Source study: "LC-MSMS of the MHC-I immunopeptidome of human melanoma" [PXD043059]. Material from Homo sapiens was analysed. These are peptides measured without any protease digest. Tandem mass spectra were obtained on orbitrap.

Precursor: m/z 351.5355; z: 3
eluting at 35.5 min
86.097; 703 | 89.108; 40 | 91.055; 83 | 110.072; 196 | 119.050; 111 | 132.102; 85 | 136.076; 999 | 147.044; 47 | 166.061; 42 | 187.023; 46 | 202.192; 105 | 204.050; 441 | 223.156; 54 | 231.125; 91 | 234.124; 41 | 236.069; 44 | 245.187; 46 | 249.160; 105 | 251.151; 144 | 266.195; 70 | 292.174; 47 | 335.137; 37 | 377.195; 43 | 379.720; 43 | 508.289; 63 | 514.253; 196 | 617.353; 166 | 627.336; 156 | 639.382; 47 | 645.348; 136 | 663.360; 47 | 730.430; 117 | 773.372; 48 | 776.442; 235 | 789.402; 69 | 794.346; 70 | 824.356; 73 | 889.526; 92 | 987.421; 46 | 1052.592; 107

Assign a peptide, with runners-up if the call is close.
YLHEKHIL
Estimated probability: 0.99

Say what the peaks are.
86.097 → imm L/I
110.072 → imm H
132.102 → y_1
136.076 → imm Y
223.156 → internal LH-28
245.187 → y_2
249.160 → a_2
251.151 → internal LH
379.720 → y_6-18^2
508.289 → internal LHEK
639.382 → y_5
776.442 → y_6
889.526 → y_7
1052.592 → parent

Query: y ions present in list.
y1, y2, y5, y6 and y7.

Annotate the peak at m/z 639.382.
The ion y_5 gives the peak at m/z 639.382; it corresponds to the last 5 residues (EKHIL), charge 1+.